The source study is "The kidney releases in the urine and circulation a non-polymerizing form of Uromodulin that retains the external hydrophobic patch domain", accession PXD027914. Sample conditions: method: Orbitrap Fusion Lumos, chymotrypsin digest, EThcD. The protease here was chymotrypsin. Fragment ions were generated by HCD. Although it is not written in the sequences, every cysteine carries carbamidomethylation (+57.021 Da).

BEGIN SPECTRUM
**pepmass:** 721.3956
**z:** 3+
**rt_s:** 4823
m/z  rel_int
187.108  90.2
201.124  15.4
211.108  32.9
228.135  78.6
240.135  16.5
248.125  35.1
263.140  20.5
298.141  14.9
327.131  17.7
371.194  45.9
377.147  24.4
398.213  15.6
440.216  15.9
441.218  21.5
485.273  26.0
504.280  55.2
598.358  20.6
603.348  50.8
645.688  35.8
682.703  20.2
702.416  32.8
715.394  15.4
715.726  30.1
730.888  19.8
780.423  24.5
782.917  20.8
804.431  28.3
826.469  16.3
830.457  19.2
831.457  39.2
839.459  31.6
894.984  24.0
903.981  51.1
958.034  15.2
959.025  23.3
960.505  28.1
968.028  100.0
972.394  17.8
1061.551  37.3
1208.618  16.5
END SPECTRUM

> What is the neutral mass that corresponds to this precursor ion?
2161.165 Da, the result of (m/z minus 1.00728) times 3.

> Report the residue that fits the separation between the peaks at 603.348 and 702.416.
Spacing 99.068 -> valine (V), residue mass 99.068.

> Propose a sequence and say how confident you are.
* VQKEILDKFTEEVVKQTQ (prob. 99%)

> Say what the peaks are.
211.108 is b2-NH3; 228.135 is b2; 248.125 is y2; 485.273 is b4; 504.280 is y4; 598.358 is b5; 603.348 is y5; 645.688 is y16+++; 702.416 is y6; 715.394 is precursor-H2O+++; 715.726 is precursor-NH3+++; 730.888 is b12++; 780.423 is b13++; 782.917 is y13++; 826.469 is b7; 830.457 is y14-H2O++; 831.457 is y7; 839.459 is y14++; 903.981 is y15++; 958.034 is b16++; 959.025 is y16-H2O++; 960.505 is y8; 968.028 is y16++; 1061.551 is y9; 1208.618 is y10